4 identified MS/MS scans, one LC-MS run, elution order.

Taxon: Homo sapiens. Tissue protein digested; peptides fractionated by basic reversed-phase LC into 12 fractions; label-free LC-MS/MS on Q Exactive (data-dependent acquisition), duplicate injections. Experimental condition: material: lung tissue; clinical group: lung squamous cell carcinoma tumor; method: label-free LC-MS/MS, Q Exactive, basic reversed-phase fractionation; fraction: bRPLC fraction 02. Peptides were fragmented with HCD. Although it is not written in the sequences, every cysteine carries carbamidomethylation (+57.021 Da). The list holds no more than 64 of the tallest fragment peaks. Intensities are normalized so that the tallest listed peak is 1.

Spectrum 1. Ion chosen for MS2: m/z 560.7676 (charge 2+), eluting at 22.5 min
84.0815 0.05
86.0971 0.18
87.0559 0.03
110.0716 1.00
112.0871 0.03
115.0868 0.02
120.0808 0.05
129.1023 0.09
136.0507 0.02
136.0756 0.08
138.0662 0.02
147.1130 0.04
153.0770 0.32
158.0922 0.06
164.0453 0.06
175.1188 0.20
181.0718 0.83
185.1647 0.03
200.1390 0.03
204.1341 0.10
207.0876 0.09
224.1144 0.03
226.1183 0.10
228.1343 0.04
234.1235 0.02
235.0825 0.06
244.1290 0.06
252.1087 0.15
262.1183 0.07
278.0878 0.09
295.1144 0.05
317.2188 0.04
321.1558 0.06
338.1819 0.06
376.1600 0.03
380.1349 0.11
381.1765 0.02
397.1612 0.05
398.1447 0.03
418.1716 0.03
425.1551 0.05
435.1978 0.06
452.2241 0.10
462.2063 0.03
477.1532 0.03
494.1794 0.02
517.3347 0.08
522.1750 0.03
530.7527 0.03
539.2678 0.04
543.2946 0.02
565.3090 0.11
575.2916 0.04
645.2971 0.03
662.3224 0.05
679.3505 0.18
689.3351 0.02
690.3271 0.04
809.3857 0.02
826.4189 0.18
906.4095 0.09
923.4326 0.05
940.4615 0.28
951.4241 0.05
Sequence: [Carbamyl]-HNFNINYR
Match confidence: near certain
Other candidates: none
Modified residues: carbamylation on the N-terminus
Backbone bonds with an ion: 7 of 7
Precursor neutral mass: 1119.521 Da
Residues the ladder does not order: none
Peaks accounted for: y1 at 175.1188, y2 at 338.1819, y3 at 452.2241, y4 at 565.3090, y5 at 679.3505, y6 at 826.4189, y7 at 940.4615, b1 at 181.0718, b2 at 295.1144, y1-NH3 at 158.0922, y2-NH3 at 321.1558, y3-NH3 at 435.1978, y5-NH3 at 662.3224, y6-NH3 at 809.3857, y7-NH3 at 923.4326, b2-NH3 at 278.0878, b3-NH3 at 425.1551, a1 at 153.0770, NI-CO internal at 200.1390, NI internal at 228.1343, NF-CO internal at 234.1235, NF internal at 262.1183, NFN internal at 376.1600, L/I immonium at 86.0971, N immonium at 87.0559, H immonium at 110.0716, R-NH3 immonium at 112.0871, F immonium at 120.0808, Y immonium at 136.0756

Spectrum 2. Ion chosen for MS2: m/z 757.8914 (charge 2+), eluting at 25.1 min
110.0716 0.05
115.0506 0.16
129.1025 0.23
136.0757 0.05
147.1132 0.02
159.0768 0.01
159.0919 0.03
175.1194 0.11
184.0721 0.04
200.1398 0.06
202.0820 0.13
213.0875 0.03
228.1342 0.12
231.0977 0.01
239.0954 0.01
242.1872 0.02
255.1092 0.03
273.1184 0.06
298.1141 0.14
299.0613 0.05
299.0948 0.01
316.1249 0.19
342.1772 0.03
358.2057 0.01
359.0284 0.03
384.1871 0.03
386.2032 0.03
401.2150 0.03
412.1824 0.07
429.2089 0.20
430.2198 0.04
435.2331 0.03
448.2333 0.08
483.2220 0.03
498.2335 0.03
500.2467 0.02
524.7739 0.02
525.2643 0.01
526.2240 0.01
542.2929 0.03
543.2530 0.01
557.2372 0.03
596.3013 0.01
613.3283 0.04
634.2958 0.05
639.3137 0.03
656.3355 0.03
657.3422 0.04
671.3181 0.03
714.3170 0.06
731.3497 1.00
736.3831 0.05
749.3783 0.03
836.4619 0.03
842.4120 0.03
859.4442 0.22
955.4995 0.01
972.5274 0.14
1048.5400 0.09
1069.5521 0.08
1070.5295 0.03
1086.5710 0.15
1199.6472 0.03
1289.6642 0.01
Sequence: [Carbamyl]-ASNLNLKPGECLR
Match confidence: near certain
Other candidates: none
Modified residues: carbamylation on the N-terminus
Backbone bonds with an ion: 10 of 12
Precursor neutral mass: 1513.768 Da
Residues the ladder does not order: G9-E10, C11-L12
Peaks accounted for: y1 at 175.1194, y3 at 448.2333, y5 at 634.2958, y6 at 731.3497, y7 at 859.4442, y8 at 972.5274, y9 at 1086.5710, y10 at 1199.6472, b1 at 115.0506, b2 at 202.0820, b3 at 316.1249, b4 at 429.2089, b5 at 543.2530, b6 at 656.3355, y3-H2O at 430.2198, y6-NH3 at 714.3170, y7-NH3 at 842.4120, y8-NH3 at 955.4995, y9-NH3 at 1069.5521, b2-H2O at 184.0721, b3-H2O at 298.1141, b3-NH3 at 299.0948, b4-NH3 at 412.1824, b5-NH3 at 526.2240, b6-NH3 at 639.3137, a4 at 401.2150, prec-NH3++ at 749.3783, NL-CO internal at 200.1398, NL internal at 228.1342, LK internal at 242.1872, NLN internal at 342.1772, PGECL internal at 557.2372

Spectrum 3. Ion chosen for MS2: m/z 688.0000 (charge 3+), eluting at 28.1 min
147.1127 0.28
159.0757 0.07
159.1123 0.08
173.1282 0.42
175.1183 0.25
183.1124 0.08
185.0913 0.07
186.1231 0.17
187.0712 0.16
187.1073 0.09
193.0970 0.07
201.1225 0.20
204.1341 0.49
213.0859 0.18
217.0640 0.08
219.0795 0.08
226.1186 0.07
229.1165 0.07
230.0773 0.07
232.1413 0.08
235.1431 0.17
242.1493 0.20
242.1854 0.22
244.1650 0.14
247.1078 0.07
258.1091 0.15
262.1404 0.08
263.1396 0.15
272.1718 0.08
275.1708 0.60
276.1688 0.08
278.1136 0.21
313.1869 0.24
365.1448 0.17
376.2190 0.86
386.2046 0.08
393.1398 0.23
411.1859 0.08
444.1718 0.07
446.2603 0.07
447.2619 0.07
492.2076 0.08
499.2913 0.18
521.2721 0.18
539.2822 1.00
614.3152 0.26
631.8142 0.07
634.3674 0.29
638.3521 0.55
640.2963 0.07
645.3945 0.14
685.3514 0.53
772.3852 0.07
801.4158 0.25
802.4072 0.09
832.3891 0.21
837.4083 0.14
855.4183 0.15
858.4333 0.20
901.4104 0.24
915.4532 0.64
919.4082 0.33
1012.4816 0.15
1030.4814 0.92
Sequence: LKGEADAM[Oxidation]SLDGGYVYTAGK
Match confidence: near certain
Other candidates: none
Modified residues: oxidation on M8
Backbone bonds with an ion: 16 of 19
Precursor neutral mass: 2060.978 Da
Residues the ladder does not order: L1-K2, G3-A5
Peaks accounted for: y1 at 147.1127, y2 at 204.1341, y3 at 275.1708, y4 at 376.2190, y5 at 539.2822, y6 at 638.3521, y7 at 801.4158, y8 at 858.4333, y9 at 915.4532, y10 at 1030.4814, b2 at 242.1854, b5 at 499.2913, b6 at 614.3152, b7 at 685.3514, b8 at 832.3891, b9 at 919.4082, y2-H2O at 186.1231, y2-NH3 at 187.1073, y5-H2O at 521.2721, y10-H2O at 1012.4816, b9-CH4SO at 855.4183, b9-H2O at 901.4104, GE-CO internal at 159.0757, SL-CO internal at 173.1282, SL-H2O internal at 183.1124, GE internal at 187.0712, SL internal at 201.1225, AM[Oxidation] internal at 219.0795, LD internal at 229.1165, DGG internal at 230.0773, YV-CO internal at 235.1431, GEA internal at 258.1091, YV internal at 263.1396, GGY internal at 278.1136, KGEA internal at 386.2046, DGGY internal at 393.1398

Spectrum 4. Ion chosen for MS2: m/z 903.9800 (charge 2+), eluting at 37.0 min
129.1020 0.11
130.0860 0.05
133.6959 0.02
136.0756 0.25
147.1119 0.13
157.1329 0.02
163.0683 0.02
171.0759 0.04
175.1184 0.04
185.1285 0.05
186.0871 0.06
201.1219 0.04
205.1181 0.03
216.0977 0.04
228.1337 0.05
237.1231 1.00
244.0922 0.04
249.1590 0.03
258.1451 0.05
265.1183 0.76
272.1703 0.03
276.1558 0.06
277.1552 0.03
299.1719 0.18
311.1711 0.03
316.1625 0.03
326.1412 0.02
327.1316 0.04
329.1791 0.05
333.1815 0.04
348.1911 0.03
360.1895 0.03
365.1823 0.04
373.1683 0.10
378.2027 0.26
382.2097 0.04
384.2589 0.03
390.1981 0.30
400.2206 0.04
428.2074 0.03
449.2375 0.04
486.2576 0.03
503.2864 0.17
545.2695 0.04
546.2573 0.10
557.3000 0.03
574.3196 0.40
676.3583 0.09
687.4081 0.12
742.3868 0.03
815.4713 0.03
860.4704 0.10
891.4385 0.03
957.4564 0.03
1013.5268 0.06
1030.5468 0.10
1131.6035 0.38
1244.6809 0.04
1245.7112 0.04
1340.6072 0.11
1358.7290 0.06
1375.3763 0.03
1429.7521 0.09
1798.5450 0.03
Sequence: TYLANLTQSQIALNEK
Match confidence: near certain
Other candidates: none
Modified residues: none
Backbone bonds with an ion: 13 of 15
Precursor neutral mass: 1805.945 Da
Residues the ladder does not order: T1-Y2, Q8-S9
Peaks accounted for: y1 at 147.1119, y2 at 276.1558, y3 at 390.1981, y4 at 503.2864, y5 at 574.3196, y6 at 687.4081, y7 at 815.4713, y9 at 1030.5468, y10 at 1131.6035, y11 at 1244.6809, y12 at 1358.7290, y13 at 1429.7521, b2 at 265.1183, b3 at 378.2027, b4 at 449.2375, b6 at 676.3583, y1-H2O at 129.1020, y1-NH3 at 130.0860, y2-H2O at 258.1451, y3-NH3 at 373.1683, y4-NH3 at 486.2576, y5-NH3 at 557.3000, y9-NH3 at 1013.5268, b3-H2O at 360.1895, b5-H2O at 545.2695, b5-NH3 at 546.2573, a2 at 237.1231, LA-CO internal at 157.1329, LA internal at 185.1285, AN internal at 186.0871, QS internal at 216.0977, NL internal at 228.1337, NE internal at 244.0922, YL-CO internal at 249.1590, YL internal at 277.1552, LAN internal at 299.1719, NLT-H2O internal at 311.1711, NLT internal at 329.1791, YLA internal at 348.1911, ANLT internal at 400.2206, Y immonium at 136.0756